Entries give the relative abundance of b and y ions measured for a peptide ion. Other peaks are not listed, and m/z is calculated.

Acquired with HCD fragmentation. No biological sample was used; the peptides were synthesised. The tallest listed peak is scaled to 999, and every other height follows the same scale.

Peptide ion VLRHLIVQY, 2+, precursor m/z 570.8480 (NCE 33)
182.081		310 = y1+
213.160		60 = b2+
253.664		20 = b4++
310.140		340 = y2+
310.206		350 = b5++
366.748		569 = b6++
369.261		120 = b3+
409.208		40 = y3+
416.282		260 = b7++
480.311		180 = b8++
506.320		220 = b4+
619.404		729 = b5+
732.488		999 = b6+
831.556		819 = b7+
928.536		50 = y7+
959.615		90 = b8+

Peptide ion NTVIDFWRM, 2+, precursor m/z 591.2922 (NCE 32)
150.058		40 = y1+
216.098		330 = b2+
306.159		70 = y2+
315.166		130 = b3+
492.239		90 = y3+
534.271		10 = y8++
639.307		460 = y4+
754.334		619 = y5+
867.418		999 = y6+
966.487		470 = y7+
1067.534		20 = y8+

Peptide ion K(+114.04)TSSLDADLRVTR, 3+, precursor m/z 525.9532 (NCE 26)
175.119		10 = y1+
322.714		689 = y5++
344.193		90 = b2+
415.746		220 = y7++
431.225		30 = b3+
473.259		30 = y8++
518.257		10 = b4+
529.801		40 = y9++
573.317		110 = y10++
616.833		999 = y11++
631.341		20 = b5+
667.357		400 = y12++
746.368		60 = b6+
932.432		160 = b8+

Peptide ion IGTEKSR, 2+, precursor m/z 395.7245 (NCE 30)
171.113		120 = b2+
175.119		170 = y1+
262.151		100 = y2+
272.160		30 = b3+
310.672		210 = y5++
339.182		589 = y6++
390.246		230 = y3+
519.289		250 = y4+
620.336		270 = y5+
677.358		999 = y6+

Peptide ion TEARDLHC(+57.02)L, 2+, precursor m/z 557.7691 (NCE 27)
132.102		80 = y1+
231.098		50 = b2+
292.133		659 = y2+
412.206		260 = b7++
429.191		140 = y3+
442.724		300 = y7++
458.236		30 = b4+
492.222		759 = b8++
507.245		30 = y8++
542.276		160 = y4+
573.263		300 = b5+
686.347		200 = b6+
813.404		20 = y6+
823.406		999 = b7+
884.441		110 = y7+
983.436		20 = b8+

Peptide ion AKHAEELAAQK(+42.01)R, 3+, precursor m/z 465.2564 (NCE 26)
175.119		50 = y1+
200.139		20 = b2+
237.145		50 = y3++
269.143		20 = b5++
272.664		170 = y4++
308.182		130 = y5++
333.664		90 = b6++
337.198		10 = b3+
345.224		150 = y2+
364.724		40 = y6++
390.206		380 = b7++
408.235		30 = b4+
425.725		350 = b8++
461.243		90 = b9++
473.283		519 = y3+
525.272		10 = b10++
537.278		40 = b5+
544.320		999 = y4+
597.815		40 = y10++
615.357		699 = y5+
666.321		180 = b6+
728.441		60 = y6+
779.405		130 = b7+
850.442		100 = b8+
857.484		10 = y7+
921.479		20 = b9+

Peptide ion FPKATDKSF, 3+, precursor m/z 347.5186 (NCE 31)
166.086		819 = y1+
245.128		130 = b2+
253.118		649 = y2+
381.213		410 = y3+
398.714		619 = y7++
438.235		290 = b8++
444.261		60 = b4+
447.240		999 = y8++
496.240		290 = y4+
545.308		90 = b5+
597.288		320 = y5+
668.325		969 = y6+
796.420		529 = y7+